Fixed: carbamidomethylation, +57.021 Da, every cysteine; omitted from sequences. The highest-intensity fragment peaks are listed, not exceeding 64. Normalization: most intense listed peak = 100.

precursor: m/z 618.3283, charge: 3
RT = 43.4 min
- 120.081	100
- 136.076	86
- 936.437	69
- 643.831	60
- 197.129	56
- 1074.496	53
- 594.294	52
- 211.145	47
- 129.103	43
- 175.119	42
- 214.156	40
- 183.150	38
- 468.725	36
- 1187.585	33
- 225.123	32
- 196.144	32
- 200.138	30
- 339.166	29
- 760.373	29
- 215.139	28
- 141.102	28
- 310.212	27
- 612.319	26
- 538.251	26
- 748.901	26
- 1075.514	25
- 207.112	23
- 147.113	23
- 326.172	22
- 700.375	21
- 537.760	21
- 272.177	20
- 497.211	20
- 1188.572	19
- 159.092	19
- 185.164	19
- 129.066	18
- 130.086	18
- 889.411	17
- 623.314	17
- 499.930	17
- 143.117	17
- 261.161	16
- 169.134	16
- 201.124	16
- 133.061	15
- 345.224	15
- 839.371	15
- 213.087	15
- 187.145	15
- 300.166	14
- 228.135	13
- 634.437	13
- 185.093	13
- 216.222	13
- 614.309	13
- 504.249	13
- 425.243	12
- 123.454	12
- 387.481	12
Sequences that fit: no peptide assigned
Precursor neutral mass: 1851.963 Da

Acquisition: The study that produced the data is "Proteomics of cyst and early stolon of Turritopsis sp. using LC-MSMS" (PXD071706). Proteomic comparison of mechanical injury-induced cysts and early stolons of the immortal jellyfish Turritopsis sp., focusing on extracellular signal sensing and translation initiation. Three biological replicates of each stage were analysed label-free. Cysts and early stolons lysed, reduced/alkylated, proteolytically digested and cleaned up; label-free LC-MS/MS on an Orbitrap instrument; data processed in Proteome Discoverer. Enzyme used for proteolysis: trypsin. Instrument = LTQ Orbitrap; fragmentation = HCD.